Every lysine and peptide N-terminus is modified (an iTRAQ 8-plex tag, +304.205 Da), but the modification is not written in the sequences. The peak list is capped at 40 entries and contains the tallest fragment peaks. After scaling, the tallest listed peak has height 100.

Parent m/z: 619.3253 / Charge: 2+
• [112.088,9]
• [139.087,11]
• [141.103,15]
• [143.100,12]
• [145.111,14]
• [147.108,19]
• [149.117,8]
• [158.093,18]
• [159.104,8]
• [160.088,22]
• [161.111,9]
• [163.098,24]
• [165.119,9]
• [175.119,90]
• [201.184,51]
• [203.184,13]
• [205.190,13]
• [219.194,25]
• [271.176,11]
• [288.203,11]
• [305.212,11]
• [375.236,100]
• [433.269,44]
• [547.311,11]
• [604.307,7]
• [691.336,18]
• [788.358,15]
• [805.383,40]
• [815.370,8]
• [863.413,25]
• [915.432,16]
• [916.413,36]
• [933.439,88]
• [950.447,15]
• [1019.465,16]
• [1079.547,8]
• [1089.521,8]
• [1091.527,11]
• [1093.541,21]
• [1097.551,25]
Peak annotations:
y1+ +R 175.119
y2+ +L 288.203
y3+ +S 375.236
y5+ +ND 604.307
y6+ +S 691.336
y7+ +N 805.383
b1+ +Q 433.269
b2+ +N 547.311
b5+ +SND 863.413
b6+ +S 950.447
y1-NH3+ 158.093
y2-NH3+ 271.176
y7-NH3+ 788.358
R-NH3 immonium 112.088
intact tag 305.212
Best candidate: QNSNDSLR (99%)
Modifications: only the fixed ones
Chemical formula: C42[13C]7H84N17[15N]O19
Error: -0.4 ppm
Bond coverage: 6 of 7
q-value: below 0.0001
Order taken from the database: N4-D5

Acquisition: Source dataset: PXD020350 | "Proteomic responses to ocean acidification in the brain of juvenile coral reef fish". The biological source of the sample is Acanthochromis polyacanthus. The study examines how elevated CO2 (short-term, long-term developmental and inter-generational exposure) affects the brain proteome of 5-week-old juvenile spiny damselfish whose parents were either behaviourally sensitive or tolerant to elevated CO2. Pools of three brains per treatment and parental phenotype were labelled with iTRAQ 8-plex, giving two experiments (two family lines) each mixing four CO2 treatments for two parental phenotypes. Recorded for this sample: material: whole brain; time: juvenile, 5 weeks old; extract: protein, tryptic peptides, SCX fractionated; mixed channels: control and elevated CO2 (short-term, long-term, inter-generational) for sensitive and tolerant parental phenotypes. The protease here was trypsin. The instrument used was Q Exactive HF.